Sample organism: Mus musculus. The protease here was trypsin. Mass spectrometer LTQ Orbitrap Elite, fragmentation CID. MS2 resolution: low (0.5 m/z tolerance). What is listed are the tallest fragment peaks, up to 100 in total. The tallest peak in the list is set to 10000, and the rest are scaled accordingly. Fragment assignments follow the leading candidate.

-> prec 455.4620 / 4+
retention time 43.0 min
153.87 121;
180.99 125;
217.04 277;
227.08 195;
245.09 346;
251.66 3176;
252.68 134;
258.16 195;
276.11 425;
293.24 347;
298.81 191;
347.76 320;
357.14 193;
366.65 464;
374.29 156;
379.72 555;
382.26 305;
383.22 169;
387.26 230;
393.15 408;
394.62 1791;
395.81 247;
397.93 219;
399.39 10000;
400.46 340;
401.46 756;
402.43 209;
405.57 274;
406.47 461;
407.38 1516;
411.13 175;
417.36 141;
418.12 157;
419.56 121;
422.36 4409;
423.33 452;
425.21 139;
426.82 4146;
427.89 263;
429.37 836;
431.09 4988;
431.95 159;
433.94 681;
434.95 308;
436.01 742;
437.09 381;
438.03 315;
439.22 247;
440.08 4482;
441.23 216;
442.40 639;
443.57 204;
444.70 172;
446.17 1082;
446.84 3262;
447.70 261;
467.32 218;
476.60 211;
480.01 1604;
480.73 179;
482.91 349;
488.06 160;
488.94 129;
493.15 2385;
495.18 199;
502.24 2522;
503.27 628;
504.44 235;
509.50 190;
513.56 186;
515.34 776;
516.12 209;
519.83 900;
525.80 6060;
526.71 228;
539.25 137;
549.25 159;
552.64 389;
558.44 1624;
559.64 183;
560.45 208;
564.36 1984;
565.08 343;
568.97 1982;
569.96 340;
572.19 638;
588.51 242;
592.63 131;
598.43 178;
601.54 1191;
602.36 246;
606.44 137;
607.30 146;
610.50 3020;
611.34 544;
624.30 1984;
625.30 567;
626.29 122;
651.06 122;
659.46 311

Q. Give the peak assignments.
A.
y9^3+ 399.39
y12^3+ or b13-H3PO4^3+ 525.80
p-H3PO4^4+ 431.09
b10^3+ 440.08
y4^2+ 251.66
b10-H3PO4^2+ 610.50
y4 502.24
y8-H3PO4^2+ or y12-H3PO4^3+ 493.15
b5 624.30
b9^2+ or y13^3+ 568.97
b13^3+ 558.44
y11^3+ 480.01
b10-H3PO4^3+ 407.38
y4 isotope 503.27
b5 isotope 625.30
y2 276.11
b2 245.09
b3 382.26

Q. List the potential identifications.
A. DEHLELRDKT[Phospho]PEEK [0.99]

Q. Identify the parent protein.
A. Microtubule-associated protein 1A (Map1a, Q9QYR6), residues 1463 to 1476.